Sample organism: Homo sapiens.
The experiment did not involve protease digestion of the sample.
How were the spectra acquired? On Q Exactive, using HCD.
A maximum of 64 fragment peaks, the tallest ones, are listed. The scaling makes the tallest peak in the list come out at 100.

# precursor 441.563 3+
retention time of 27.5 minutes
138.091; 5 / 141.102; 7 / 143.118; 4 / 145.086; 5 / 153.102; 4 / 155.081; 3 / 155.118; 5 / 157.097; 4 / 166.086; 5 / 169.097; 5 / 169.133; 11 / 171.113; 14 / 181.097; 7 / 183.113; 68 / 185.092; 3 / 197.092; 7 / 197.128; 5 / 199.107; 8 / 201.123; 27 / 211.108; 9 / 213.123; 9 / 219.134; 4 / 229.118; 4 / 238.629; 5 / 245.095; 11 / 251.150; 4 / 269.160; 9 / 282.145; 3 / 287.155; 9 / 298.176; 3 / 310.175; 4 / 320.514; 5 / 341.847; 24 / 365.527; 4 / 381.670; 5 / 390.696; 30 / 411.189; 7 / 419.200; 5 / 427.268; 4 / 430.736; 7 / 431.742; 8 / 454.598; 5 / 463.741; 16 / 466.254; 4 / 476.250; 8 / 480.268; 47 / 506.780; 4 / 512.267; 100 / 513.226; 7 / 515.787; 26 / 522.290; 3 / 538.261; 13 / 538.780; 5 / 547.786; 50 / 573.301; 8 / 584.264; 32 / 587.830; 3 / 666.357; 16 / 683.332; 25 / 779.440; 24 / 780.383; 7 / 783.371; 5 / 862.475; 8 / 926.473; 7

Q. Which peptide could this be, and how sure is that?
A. EVAPM[Oxidation]LKAREY - 99%

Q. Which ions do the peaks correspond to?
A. [(538.261, "y4"), (666.357, "y5"), (779.440, "y6"), (926.473, "y7"), (463.741, "y7 2+"), (512.267, "y8 2+"), (341.847, "y8 3+"), (547.786, "y9 2+"), (365.527, "y9 3+"), (229.118, "b2"), (506.780, "b9 2+"), (862.475, "y7-CH4SO"), (431.742, "y7-CH4SO 2+"), (480.268, "y8-CH4SO 2+"), (515.787, "y9-CH4SO 2+"), (538.780, "y9-H2O 2+"), (211.108, "b2-H2O"), (282.145, "b3-H2O"), (201.123, "a2")]